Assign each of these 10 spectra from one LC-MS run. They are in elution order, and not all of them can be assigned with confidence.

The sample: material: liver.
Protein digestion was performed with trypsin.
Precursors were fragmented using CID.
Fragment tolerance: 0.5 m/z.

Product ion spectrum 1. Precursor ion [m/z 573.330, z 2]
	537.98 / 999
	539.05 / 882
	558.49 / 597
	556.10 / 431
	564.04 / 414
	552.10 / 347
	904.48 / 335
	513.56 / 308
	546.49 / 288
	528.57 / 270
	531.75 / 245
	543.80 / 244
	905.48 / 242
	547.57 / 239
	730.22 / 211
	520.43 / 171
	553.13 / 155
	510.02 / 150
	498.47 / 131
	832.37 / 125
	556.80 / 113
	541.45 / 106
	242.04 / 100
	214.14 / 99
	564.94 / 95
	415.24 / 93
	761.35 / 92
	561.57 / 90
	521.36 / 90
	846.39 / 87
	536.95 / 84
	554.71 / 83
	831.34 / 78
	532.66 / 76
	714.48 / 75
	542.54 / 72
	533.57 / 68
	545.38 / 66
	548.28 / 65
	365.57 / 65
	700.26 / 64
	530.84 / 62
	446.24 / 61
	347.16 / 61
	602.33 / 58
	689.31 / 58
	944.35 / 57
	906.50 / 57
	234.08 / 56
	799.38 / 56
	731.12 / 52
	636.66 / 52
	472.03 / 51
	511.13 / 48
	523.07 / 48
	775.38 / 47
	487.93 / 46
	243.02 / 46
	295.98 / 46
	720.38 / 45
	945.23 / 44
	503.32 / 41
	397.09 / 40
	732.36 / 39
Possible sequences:
* [+57.0215]-AISQSGVVISK | 0.65
Interpreted peaks:
mz,ion
214.14,a2
234.08,y2
242.04,b2
347.16,y3
446.24,y4
545.38,y5
564.04,parent-H2O++
602.33,y6
689.31,y7
700.26,b7
904.48,y9
905.48,y9 iso1

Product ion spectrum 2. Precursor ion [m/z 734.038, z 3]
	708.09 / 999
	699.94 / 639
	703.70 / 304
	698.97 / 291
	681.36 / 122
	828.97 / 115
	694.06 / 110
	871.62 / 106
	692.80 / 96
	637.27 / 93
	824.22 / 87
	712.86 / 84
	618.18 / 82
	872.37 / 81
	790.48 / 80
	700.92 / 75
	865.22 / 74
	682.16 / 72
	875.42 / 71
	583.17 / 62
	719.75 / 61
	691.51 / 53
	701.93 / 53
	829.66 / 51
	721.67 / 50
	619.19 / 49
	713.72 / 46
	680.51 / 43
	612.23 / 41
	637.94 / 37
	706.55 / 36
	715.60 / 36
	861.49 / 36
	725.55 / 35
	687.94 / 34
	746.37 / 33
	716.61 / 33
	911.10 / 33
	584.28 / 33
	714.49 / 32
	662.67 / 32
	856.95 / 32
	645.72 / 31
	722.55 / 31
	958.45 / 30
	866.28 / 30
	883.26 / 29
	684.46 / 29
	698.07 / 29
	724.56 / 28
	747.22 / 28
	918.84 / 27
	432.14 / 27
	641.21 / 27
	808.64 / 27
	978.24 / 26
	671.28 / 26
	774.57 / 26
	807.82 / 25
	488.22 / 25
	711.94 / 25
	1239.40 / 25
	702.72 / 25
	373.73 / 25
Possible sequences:
* [+57.0215]-ARPFPDGLAEDIDKGEVSAR | 0.30
Interpreted peaks:
mz,ion
432.14,y4
618.18,y6
692.80,y13-H2O++
746.37,y7
861.49,y8
958.45,y18++

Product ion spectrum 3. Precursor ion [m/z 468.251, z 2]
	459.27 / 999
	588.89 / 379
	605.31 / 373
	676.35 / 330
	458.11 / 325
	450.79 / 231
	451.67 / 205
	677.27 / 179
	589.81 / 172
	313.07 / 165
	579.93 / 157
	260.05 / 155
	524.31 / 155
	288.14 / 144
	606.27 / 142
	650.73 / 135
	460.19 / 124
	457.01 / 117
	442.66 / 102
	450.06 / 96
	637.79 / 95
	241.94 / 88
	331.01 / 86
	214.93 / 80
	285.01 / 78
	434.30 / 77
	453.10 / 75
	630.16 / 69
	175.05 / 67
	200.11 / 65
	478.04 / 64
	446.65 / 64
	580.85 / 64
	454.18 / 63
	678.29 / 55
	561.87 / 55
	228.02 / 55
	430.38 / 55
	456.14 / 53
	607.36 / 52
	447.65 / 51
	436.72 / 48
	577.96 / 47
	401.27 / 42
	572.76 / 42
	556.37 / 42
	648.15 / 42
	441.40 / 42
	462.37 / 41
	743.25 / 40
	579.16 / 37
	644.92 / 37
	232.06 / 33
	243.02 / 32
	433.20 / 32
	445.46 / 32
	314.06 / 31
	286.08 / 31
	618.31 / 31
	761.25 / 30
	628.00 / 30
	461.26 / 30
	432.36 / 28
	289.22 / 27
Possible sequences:
* [+57.0215]-DSAFGLLR | 0.35
* D[+57.0215]SAFGLLR | 0.25
Interpreted peaks, taking the likeliest candidate:
mz,ion
175.05,y1
232.06,a2
241.94,b2-H2O
260.05,b2
288.14,y2
313.07,b3-H2O
331.01,b3
401.27,y3
458.11,y4
459.27,parent-H2O++
478.04,b4
605.31,y5
606.27,y5 iso1
630.16,b6-H2O
648.15,b6
676.35,y6
677.27,y6 iso1
743.25,b7-H2O
761.25,b7

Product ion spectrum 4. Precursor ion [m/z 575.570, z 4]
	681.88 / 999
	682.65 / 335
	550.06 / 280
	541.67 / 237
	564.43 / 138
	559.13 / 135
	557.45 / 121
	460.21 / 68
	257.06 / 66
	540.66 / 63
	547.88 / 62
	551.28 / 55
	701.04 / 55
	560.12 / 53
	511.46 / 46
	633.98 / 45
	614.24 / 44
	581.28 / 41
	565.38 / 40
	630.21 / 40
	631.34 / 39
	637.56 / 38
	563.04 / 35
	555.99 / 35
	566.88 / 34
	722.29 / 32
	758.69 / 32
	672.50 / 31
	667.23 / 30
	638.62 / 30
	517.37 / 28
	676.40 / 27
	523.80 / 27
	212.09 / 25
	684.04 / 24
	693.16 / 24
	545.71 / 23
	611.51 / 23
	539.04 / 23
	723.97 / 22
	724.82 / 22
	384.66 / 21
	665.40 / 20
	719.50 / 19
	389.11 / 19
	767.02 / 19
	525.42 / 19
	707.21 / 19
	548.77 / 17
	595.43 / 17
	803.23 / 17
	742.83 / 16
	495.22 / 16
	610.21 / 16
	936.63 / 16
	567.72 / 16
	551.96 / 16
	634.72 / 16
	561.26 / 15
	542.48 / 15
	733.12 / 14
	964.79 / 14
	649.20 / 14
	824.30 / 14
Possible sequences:
* [+57.0215]-AQPIRWSHWILSHAVALTR | 0.80
Interpreted peaks:
mz,ion
257.06,b2
460.21,y4
540.66,y10++
557.45,b13+++
559.13,y5
560.12,y5 iso1
630.21,y6
633.98,y11++
681.88,y17+++

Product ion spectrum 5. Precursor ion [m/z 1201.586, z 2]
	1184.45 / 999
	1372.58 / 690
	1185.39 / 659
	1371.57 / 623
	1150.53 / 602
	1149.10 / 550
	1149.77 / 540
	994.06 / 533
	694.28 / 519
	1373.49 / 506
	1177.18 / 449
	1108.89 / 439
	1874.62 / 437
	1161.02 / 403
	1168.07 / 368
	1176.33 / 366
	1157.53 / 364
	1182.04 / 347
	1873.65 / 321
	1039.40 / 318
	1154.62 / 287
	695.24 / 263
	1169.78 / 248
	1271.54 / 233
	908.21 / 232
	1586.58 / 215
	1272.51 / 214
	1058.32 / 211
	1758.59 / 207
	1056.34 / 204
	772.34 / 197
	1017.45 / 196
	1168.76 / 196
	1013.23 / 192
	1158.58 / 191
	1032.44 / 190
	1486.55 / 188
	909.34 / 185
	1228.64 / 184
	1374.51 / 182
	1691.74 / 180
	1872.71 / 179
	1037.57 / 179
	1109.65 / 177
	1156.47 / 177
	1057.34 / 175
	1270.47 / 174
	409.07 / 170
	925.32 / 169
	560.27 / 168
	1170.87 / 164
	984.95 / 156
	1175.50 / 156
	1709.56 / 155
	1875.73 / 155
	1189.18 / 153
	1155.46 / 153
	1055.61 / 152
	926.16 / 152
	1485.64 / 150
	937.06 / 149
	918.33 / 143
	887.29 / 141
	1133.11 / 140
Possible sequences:
* SVTELNGDTITN[+0.9840]TM[+15.9949]TLGDIVYK | 0.65
* SVTELN[+0.9840]GDTITNTM[+15.9949]TLGDIVYK | 0.20
Interpreted peaks, taking the likeliest candidate:
mz,ion
409.07,y3
694.28,y6
695.24,y6 iso1
908.21,y8
937.06,y17++
1013.23,b10-NH3
1037.57,y9-H2O
1055.61,y9
1058.32,y19++
1108.89,y20++
1156.47,y10
1228.64,b12-H2O
1271.54,y11
1272.51,y11 iso1
1372.58,y12
1373.49,y12 iso1
1485.64,y13
1586.58,y14
1691.74,b16-NH3
1758.59,y16
1872.71,y17

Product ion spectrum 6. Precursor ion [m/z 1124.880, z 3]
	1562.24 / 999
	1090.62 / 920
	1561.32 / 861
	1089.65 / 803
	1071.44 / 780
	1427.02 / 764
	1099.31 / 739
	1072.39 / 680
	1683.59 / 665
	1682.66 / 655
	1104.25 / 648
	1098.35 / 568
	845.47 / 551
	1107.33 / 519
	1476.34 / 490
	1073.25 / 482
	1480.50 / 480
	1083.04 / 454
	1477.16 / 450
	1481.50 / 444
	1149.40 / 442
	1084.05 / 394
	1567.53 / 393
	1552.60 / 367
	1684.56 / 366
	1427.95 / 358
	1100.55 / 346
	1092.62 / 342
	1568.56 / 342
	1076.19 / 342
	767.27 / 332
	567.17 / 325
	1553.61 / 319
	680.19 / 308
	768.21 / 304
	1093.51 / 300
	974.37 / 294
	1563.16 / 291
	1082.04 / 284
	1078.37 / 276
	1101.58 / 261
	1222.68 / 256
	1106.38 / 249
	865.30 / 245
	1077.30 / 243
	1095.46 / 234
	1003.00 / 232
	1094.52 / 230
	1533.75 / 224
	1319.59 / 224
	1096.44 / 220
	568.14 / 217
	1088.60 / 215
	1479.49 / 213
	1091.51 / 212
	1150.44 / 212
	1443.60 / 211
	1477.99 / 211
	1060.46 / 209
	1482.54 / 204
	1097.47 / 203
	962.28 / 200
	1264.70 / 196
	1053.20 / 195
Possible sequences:
* HLGIVGEC[+57.0215]NIQFALHPTSMEYC[+57.0215]IIEVNAR with an M+1 precursor | 0.35
Interpreted peaks:
mz,ion
845.47,b15++
974.37,y8
1076.19,y18++
1427.02,y24++
1476.34,y25++
1561.32,y27++
1682.66,y14
1683.59,y14 iso1

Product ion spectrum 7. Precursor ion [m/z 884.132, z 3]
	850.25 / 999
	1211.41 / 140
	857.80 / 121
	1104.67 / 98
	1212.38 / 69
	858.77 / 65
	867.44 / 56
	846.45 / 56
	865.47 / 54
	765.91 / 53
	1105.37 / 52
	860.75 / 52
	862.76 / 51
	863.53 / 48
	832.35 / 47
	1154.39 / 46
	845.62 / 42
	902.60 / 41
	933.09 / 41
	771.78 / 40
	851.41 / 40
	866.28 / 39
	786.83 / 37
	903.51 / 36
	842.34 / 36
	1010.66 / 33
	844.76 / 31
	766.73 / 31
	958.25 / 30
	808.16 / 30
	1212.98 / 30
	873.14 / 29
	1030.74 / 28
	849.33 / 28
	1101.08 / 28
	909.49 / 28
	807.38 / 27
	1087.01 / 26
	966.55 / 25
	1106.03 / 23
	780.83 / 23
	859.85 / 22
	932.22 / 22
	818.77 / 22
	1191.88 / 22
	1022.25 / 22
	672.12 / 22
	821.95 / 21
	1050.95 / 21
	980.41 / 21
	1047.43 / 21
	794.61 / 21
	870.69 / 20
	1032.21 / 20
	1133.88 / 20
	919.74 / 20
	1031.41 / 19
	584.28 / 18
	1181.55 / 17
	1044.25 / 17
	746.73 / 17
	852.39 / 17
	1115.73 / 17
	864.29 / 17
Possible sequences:
* [+57.0215]-TANVFEQIC[+57.0215]GLQQGDHLALILPR | 0.60
Interpreted peaks:
mz,ion
1104.67,y10
1211.41,y21++

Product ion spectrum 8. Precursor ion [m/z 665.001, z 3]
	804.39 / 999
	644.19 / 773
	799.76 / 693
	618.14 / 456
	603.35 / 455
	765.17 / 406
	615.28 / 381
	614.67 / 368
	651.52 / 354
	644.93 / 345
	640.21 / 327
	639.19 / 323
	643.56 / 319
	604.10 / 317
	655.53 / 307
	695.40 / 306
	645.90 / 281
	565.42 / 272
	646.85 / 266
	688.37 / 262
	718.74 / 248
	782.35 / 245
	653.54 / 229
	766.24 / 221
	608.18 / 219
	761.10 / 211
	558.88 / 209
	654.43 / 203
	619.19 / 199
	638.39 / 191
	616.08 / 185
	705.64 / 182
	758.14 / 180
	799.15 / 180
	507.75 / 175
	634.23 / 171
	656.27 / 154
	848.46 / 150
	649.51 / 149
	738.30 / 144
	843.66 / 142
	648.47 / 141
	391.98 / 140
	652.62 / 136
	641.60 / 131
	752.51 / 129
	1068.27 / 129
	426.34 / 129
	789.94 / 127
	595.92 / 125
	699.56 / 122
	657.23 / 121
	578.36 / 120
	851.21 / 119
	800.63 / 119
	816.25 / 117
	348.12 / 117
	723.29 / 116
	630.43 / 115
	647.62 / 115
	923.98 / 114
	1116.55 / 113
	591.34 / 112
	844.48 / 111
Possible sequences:
* [+57.0215]-HGYPLILYDVFPDVC[+57.0215]K | 0.35
Interpreted peaks:
mz,ion
426.34,b7++
507.75,b8++
565.42,b9++
615.28,b10++
618.14,y5
619.19,y5 iso1
688.37,b11++
738.30,b6
765.17,y6
766.24,y6 iso1
789.94,y13++
923.98,b15++

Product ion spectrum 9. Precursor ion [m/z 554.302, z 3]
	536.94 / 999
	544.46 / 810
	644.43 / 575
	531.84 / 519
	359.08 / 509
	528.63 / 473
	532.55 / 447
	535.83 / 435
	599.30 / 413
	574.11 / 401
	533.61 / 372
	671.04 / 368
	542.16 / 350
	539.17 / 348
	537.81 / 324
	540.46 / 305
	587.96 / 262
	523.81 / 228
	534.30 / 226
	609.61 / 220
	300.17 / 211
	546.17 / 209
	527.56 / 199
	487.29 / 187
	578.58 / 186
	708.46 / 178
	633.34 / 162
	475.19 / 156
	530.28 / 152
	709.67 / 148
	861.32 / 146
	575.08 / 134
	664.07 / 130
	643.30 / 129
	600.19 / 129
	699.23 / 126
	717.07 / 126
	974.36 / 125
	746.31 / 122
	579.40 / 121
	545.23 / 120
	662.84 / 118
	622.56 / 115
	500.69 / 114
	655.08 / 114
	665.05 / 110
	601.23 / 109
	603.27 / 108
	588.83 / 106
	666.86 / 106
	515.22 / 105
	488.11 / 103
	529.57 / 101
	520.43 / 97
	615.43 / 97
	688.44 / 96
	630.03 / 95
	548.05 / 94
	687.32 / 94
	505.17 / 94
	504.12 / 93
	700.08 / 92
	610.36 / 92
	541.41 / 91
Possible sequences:
* [+57.0215]-GLELYLDLLSQPSR | 0.55
Interpreted peaks:
mz,ion
359.08,y3
487.29,y4
544.46,b9++
574.11,y5
575.08,y5 iso1
633.34,b5
687.32,y6
746.31,b6
861.32,b7
974.36,b8

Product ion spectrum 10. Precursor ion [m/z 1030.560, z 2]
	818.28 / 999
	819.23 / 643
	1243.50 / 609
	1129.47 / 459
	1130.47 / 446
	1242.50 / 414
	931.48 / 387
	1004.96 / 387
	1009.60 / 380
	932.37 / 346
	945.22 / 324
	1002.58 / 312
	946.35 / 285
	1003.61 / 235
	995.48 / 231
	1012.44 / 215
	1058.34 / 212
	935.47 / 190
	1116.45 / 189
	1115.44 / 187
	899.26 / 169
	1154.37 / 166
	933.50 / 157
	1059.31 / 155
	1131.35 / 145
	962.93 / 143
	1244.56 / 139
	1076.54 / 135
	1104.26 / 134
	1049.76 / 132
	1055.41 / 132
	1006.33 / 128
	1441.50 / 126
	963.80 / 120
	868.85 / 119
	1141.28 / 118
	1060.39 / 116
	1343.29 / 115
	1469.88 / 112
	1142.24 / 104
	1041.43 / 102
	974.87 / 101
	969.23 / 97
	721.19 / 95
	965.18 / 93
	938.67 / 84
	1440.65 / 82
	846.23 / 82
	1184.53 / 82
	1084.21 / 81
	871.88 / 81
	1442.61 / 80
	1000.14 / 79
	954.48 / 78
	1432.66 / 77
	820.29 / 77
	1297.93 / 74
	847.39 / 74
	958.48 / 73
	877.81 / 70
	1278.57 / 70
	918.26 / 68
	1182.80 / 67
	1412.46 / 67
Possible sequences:
* [+57.0215]-VAAFDLDGVLALPSIAGAFR | 0.40
Interpreted peaks:
mz,ion
721.19,y7
818.28,y8
819.23,y8 iso1
846.23,b8
931.48,y9
945.22,b9
1002.58,y10
1003.61,y10 iso1
1058.34,b10
1059.31,b10 iso1
1115.44,y11
1129.47,b11
1242.50,b12